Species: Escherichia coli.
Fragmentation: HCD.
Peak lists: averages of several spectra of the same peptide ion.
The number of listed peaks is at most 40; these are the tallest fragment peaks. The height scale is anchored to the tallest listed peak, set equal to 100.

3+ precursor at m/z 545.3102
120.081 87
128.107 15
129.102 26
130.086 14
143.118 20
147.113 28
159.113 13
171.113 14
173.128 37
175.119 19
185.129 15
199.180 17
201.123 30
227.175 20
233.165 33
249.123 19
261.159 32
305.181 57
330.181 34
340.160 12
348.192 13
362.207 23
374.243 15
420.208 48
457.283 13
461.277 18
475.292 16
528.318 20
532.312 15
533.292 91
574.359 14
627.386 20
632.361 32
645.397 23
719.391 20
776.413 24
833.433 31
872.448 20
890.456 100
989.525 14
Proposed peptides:
1) VTFLLAVGGGSVLDGTK 99%
Modified residues: none
Molecular formula: C74H124N18O23
Calculated mass: 1632.9087 Da
Matched intensity: 90%
Cleavages seen: 14 of 16
Order not shown by the fragments: V1-T2, G15-T16
Fragment ions: 120.08 [imm. F], 129.10 [y1-H2O], 130.09 [y1-NH3], 143.12 [int(AV-CO)], 147.11 [y1], 171.11 [int(AV)], 173.13 [a2], 185.13 [int(LA)], 199.18 [int(LL-CO)], 201.12 [b2], 227.18 [int(LL)], 233.17 [int(FL-CO)], 249.12 [int(TF)], 261.16 [int(FL)], 305.18 [y3], 330.18 [b3-H2O], 348.19 [b3], 362.21 [int(TFL)], 374.24 [int(FLL)], 420.21 [y4], 461.28 [b4], 475.29 [int(TFLL)], 533.29 [y5], 574.36 [b5], 627.39 [b6-H2O], 632.36 [y6], 645.40 [b6], 719.39 [y7], 776.41 [y8], 833.43 [y9], 872.45 [y10-H2O], 890.46 [y10], 989.53 [y11]